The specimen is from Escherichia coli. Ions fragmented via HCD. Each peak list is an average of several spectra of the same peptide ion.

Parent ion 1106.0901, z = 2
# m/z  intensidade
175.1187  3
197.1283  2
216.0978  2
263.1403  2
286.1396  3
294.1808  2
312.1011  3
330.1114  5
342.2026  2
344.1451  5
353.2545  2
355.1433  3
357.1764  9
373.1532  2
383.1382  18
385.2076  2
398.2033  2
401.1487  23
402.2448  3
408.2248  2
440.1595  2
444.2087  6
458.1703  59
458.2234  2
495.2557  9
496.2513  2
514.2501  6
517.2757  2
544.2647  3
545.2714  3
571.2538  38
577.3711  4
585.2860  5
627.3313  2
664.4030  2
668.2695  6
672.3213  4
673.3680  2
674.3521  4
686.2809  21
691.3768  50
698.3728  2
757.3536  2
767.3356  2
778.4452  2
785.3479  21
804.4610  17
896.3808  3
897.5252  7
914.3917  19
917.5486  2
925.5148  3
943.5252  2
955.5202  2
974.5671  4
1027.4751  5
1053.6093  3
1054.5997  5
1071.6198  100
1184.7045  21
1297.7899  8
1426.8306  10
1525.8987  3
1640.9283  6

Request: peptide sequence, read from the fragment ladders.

The neutral mass is 2210.166 Da for the 2+ precursor at m/z 1106.0901.

For the y series, read from the C-terminus and start from water plus a proton (19.018):
y2 294.1808: +275.1630 = tentatively F + K, order unknown
y3 408.2248: +114.0440 = N
y4 495.2557: +87.0309 = S
y6 691.3768: +196.1211 = tentatively P + V, order unknown
y7 804.4610: +113.0842 = L/I
y8 917.5486: +113.0876 = L/I
y9 974.5671: +57.0185 = G
y10 1071.6198: +97.0527 = P
y11 1184.7045: +113.0847 = L/I
y12 1297.7899: +113.0854 = L/I
y13 1426.8306: +129.0407 = E
y14 1525.8987: +99.0681 = V
y15 1640.9283: +115.0296 = D
MH+ - last y ion: 570.24 = an open gap

The b series goes from the N-terminus, and its starting value is a proton (1.007):
b 330.1114: +329.1041 = an open gap
b 401.1487: +71.0373 = A
b 458.1703: +57.0216 = G
b 571.2538: +113.0835 = L/I
b 686.2809: +115.0271 = D
b 785.3479: +99.0670 = V
b 914.3917: +129.0438 = E
b 1027.4751: +113.0834 = L/I

Result: <gap 329.1041>AGLDVELLPGLL<gap 196.1211>SN<gap 275.1630>, incomplete where a mass is shown. Leu and Ile weigh the same, so both are written L.

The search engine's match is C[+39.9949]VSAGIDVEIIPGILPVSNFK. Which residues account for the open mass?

Gap 329.1041 -> C[+39.9949]VS (329.105)
Gap 196.1211 -> PV (196.121)
Gap 275.1630 -> FK (275.163)
Peptide mass: 2210.166 Da (calculated).

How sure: secure
Fragment annotation: 197.13 = int(PV), 216.10 = int(SAG), 286.14 = int(GID), 294.18 = y2, 312.10 = b3-H2O, 330.11 = b3, 342.20 = int(VEI), 344.15 = int(DVE), 357.18 = int(AGID), 373.15 = a4, 383.14 = b4-H2O, 385.21 = int(GIDV), 398.20 = int(PVSN), 401.15 = b4, 408.22 = y3, 440.16 = b5-H2O, 458.17 = b5, 495.26 = y4, 496.25 = y4 iso1, 545.27 = int(PVSNF), 571.25 = b6, 577.37 = int(PGILPV), 668.27 = b7-H2O, 673.37 = y6-H2O, 674.35 = y6-NH3, 686.28 = b7, 691.38 = y6, 757.35 = a8, 767.34 = b8-H2O, 785.35 = b8, 804.46 = y7, 896.38 = b9-H2O, 914.39 = b9, 917.55 = y8, 974.57 = y9, 1027.48 = b10, 1053.61 = y10-H2O, 1054.60 = y10-NH3, 1071.62 = y10, 1184.70 = y11, 1297.79 = y12, 1426.83 = y13, 1525.90 = y14, 1640.93 = y15